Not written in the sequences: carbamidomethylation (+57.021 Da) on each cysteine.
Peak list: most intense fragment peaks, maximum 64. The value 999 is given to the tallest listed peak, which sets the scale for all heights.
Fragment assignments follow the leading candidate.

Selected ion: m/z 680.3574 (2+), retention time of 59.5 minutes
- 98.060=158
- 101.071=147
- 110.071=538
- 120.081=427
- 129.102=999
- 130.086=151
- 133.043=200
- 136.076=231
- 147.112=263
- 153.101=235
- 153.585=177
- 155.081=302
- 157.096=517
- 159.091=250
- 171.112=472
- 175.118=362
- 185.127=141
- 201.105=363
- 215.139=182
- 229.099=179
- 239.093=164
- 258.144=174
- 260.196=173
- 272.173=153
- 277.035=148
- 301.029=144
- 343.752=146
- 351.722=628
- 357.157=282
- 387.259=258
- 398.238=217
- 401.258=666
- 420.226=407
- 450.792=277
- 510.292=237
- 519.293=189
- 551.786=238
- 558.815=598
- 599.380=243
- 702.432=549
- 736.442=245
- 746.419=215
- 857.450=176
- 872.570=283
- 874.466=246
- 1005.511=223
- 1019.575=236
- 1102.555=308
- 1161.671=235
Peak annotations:
y1 +K: 147.112
y2 +L: 260.196
y3 +C: 420.226
y4 +V: 519.293
y6 +NI: 746.419
y7 +Q: 874.466
y8 +M: 1005.511
y9 +P: 1102.555
y9^2: 551.786
b2 +GV: 157.096
b3 +T: 258.144
y1-NH3: 130.086
y7-NH3: 857.450
a2: 129.102
int. PMQ: 357.157
Imm-Q: 101.071
Imm-C(cam): 133.043
Candidate: GVTPMQNIVCLK
Chance of being right: 0.99
Close rivals: none in contention
Mods: only the fixed ones; Calculated monoisotopic mass: 1358.7050 Da; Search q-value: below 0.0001; Measured neutral mass: 1358.700 Da

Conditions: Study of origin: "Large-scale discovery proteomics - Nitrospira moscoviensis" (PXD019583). Sample origin: Nitrospira moscoviensis. Sample details: run type: fraction series; strain: M-1; genome: NZ_CP011801.1; material: cells; medium: NOB mineral salts medium with nitrite; setting: membrane bioreactor, steady state; extract: soluble protein fraction, high pH reversed-phase fractionated; fraction: high pH fraction 8. The protease used was trypsin. Spectra were acquired on Q Exactive.